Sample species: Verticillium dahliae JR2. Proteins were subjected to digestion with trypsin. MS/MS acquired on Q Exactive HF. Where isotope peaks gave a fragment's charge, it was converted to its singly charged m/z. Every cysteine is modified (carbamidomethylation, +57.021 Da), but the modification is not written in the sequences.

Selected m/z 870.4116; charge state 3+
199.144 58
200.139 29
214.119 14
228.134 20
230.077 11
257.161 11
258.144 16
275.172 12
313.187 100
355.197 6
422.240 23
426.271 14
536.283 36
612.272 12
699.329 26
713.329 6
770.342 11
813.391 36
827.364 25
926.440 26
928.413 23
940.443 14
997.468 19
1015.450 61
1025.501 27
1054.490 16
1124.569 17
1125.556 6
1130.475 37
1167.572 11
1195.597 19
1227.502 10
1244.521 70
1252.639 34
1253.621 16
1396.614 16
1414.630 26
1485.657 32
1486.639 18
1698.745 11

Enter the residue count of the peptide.
Its length is 24 residues.

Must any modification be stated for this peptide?
Negative.

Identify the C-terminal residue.
K = lysine.

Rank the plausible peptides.
* VVNLSSSSHNVAGLNDSDNYNFQK (prob. 0.99)

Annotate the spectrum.
b(3) (313.187), y(10) (1244.521), y(8) (1015.450), b(2) (199.144), y(9) (1130.475), y(6) (813.391), y(4) (536.283), b(13) (1252.639), y(13) (1485.657), NL-CO internal (200.139), b(10) (1025.501), y(12) (1414.630), y(7) (928.413), y(3) (422.240), NL internal (228.134), b(12) (1195.597), b(11) (1124.569), y(2)-NH3 (258.144), y(12)-H2O (1396.614), VN internal (214.119), b(4) (426.271), y(2) (275.172), y(2)-H2O (257.161), ND internal (230.077), y(10)-NH3 (1227.502)

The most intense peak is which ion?
You are looking at b(3) at m/z 313.187, which corresponds to the first 3 residues (VVN), charge 1+.

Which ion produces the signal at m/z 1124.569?
At m/z 1124.569: b(11), corresponding to the first 11 residues (VVNLSSSSHNV), charge 1+.

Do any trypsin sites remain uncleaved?
No missed cleavages.